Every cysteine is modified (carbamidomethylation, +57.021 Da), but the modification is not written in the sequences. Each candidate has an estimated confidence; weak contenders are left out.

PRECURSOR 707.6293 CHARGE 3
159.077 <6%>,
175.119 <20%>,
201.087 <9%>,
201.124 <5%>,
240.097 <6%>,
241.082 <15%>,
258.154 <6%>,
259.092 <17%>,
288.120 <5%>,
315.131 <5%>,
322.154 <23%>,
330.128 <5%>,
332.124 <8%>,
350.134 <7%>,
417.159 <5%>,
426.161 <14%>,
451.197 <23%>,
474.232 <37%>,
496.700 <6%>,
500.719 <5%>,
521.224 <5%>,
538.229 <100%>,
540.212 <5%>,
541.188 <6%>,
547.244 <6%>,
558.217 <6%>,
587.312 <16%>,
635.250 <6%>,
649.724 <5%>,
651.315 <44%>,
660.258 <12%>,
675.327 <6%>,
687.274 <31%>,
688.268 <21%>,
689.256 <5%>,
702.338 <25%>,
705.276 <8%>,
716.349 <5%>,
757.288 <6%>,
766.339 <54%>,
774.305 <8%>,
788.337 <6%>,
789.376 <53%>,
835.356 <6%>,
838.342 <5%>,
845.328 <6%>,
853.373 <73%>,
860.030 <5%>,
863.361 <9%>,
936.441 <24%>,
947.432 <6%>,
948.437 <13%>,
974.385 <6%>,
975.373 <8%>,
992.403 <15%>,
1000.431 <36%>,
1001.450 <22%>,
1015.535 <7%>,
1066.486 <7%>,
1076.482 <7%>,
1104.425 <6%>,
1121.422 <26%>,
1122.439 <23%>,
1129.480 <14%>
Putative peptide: EGEQNFSAEEFSDISEM(+15.99)R (0.95)
Modifications: oxidation on M17; Molecular formula: C87H129N23O37S; Monoisotopic mass: 2119.8640 Da; Explained intensity: 83%; Bonds covered: 12 of 17; Measured neutral mass: 2119.866 Da
Peak annotations:
159.077 <6%> (a2),
175.119 <20%> (y1),
201.087 <9%> (int AE),
201.124 <5%> (int IS),
240.097 <6%> (?),
241.082 <15%> (int EE-H2O),
258.154 <6%> (y2-CH4SO),
259.092 <17%> (int EE),
288.120 <5%> (a3),
315.131 <5%> (int GEQ),
322.154 <23%> (y2),
330.128 <5%> (int AEE),
332.124 <8%> (int FSD-H2O),
350.134 <7%> (int FSD),
417.159 <5%> (int SAEE),
426.161 <14%> (b4-H2O),
451.197 <23%> (y3),
474.232 <37%> (y4-CH4SO),
496.700 <6%> (?),
500.719 <5%> (y8^2+),
521.224 <5%> (?),
538.229 <100%> (y4),
540.212 <5%> (b5-H2O),
541.188 <6%> (b5-NH3),
547.244 <6%> (?),
558.217 <6%> (b5),
587.312 <16%> (y5-CH4SO),
635.250 <6%> (?),
649.724 <5%> (?),
651.315 <44%> (y5),
660.258 <12%> (?),
675.327 <6%> (?),
687.274 <31%> (b6-H2O),
688.268 <21%> (b6-NH3),
689.256 <5%> (?),
702.338 <25%> (y6-CH4SO),
705.276 <8%> (b6),
716.349 <5%> (?),
757.288 <6%> (?),
766.339 <54%> (y6),
774.305 <8%> (b7-H2O),
788.337 <6%> (?),
789.376 <53%> (y7-CH4SO),
835.356 <6%> (y7-H2O),
838.342 <5%> (?),
845.328 <6%> (b8-H2O),
853.373 <73%> (y7),
860.030 <5%> (?),
863.361 <9%> (b8),
936.441 <24%> (y8-CH4SO),
947.432 <6%> (?),
948.437 <13%> (?),
974.385 <6%> (b9-H2O),
975.373 <8%> (b9-NH3),
992.403 <15%> (b9),
1000.431 <36%> (y8),
1001.450 <22%> (?),
1015.535 <7%> (?),
1066.486 <7%> (?),
1076.482 <7%> (?),
1104.425 <6%> (b10-NH3),
1121.422 <26%> (b10),
1122.439 <23%> (?),
1129.480 <14%> (y9)

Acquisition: The sample was taken from Homo sapiens. The sample: run type: fraction series; strain: Jurkat; material: cell lysate; extract: ubiquitinated peptides (COFRADIC enrichment); method: Q Exactive. The proteins were cleaved with trypsin. MS2 fragmentation method: HCD.